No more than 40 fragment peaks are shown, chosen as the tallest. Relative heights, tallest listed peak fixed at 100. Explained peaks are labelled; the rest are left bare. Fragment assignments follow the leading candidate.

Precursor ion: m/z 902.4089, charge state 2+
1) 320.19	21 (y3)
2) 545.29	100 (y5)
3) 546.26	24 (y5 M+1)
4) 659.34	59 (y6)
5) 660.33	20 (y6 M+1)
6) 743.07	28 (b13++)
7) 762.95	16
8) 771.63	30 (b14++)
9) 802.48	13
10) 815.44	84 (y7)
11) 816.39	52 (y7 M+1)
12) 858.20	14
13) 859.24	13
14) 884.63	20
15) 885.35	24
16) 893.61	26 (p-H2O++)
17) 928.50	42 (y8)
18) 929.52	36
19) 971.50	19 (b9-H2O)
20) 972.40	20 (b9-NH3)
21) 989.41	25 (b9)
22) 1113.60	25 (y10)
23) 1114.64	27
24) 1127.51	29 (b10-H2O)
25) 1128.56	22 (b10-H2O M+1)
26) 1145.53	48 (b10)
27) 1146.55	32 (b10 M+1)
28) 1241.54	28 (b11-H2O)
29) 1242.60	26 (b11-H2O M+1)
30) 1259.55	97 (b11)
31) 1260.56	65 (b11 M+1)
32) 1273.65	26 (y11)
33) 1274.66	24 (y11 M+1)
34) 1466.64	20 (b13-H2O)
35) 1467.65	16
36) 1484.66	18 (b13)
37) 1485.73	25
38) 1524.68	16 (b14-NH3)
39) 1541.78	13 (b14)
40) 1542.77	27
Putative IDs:
#1 ESNEAC(cam)GQLRNPQGPF | high
Precursor mass error: +1.5 ppm
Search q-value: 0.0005
Protein: IgGFc-binding protein (FCGBP, Q9Y6R7)
Location: 5045-5060

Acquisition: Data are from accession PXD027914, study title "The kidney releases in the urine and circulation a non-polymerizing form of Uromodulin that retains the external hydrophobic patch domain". Sample source (organism): Homo sapiens. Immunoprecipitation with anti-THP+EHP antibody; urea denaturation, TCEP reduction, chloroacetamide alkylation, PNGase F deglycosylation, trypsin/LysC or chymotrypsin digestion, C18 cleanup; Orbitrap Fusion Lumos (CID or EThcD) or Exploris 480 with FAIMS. Sample details: method: Orbitrap Fusion Lumos, chymotrypsin digest, CID. The protease here was chymotrypsin. Peptide fragmentation: CID. Expect fragment mass errors of up to 0.5 m/z.